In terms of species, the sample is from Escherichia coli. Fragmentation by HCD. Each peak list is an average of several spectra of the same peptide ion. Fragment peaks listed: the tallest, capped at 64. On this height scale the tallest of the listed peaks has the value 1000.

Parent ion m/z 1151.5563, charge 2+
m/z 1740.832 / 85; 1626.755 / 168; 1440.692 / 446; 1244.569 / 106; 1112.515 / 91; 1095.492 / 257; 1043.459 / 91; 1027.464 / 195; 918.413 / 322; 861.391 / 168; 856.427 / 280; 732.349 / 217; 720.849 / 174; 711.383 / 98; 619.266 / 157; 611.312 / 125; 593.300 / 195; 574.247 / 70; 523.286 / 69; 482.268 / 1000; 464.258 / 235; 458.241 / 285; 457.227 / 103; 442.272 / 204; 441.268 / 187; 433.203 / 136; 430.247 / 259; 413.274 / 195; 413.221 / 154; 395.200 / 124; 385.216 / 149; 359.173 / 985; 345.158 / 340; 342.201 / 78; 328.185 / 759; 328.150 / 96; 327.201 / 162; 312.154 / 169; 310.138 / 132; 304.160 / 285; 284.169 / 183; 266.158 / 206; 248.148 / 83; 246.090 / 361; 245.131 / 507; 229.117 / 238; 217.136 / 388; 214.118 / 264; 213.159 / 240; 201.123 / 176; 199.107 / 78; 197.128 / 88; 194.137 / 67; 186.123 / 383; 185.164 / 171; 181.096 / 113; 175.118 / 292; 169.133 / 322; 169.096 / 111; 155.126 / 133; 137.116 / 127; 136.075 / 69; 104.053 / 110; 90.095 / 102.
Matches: {"IMNVLGEPVDM(cam)KGEIGEEER": "80%", "IMNVLGEPVDMK(cam)GEIGEEER": "15%"}
Explained peaks (best match): 104.053: Imm-M | 175.118: y1+ | 217.136: a2+ | 245.131: b2+ | 304.160: y2+ | 312.154: internal PVD | 327.201: internal NVL | 345.158: internal MNV | 359.173: b3+ | 430.247: a4+ | 433.203: y3+ | 458.241: b4+ | 619.266: y5+ | 732.349: y6+ | 861.391: y7+ | 918.413: y8+